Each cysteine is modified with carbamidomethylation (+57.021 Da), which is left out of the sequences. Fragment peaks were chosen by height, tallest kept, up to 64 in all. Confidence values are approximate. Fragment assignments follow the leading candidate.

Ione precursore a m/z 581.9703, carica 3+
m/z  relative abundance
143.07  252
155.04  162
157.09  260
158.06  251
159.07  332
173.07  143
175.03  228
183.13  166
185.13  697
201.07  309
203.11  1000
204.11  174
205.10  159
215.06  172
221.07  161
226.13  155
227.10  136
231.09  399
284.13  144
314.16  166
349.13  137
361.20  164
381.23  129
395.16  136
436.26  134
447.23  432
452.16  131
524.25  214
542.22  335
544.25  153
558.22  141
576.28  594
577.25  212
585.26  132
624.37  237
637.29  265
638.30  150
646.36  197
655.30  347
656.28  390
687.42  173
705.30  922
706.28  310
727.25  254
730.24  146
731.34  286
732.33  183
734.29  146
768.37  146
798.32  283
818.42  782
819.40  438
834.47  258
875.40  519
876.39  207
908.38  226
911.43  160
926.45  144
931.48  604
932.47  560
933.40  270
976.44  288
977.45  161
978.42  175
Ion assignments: y1 +R[+10.0083] 185.13, y2 +V 284.13, y3 +Y 447.23, y4 +E 576.28, y5 +E 705.30, y6 +L 818.42, y7 +G 875.40, y8 +T 976.44, b2 +MA 203.11, b4 2+ +TH 221.07, b5 +T 542.22, b6 +L 655.30, b7 +I 768.37, b9 +TG 926.45, b11 2+ +LE 585.26, b13 2+ +EY 731.34, y4-H2O 558.22, b5-H2O 524.25, b6-H2O 637.29, a2 175.03, y4 isotope 577.25, y5 isotope 706.28, y6 isotope 819.40, y7 isotope 876.39, y8 isotope 977.45
Rank 1: MATHTLITGLEEYVR[+10.0083]
Match confidence: high
Chemical formula: C70[13C]6H124N16[15N]4O24S
Precursor error: -0.6 ppm
Bond coverage: 12 of 14
Source protein: Large proline-rich protein BAG6 (BAG6, P46379)
Position in protein: 806-820
Protein's organism: Homo sapiens
Measured neutral mass: 1742.889 Da
Stretches of unproven order: M1-A2, T3-H4

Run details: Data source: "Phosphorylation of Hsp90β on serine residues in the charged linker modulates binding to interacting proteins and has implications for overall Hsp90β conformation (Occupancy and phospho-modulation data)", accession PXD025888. Species sampled: Homo sapiens. Instrument = Orbitrap Fusion. Low-resolution MS/MS; allow 0.5 m/z on fragment masses.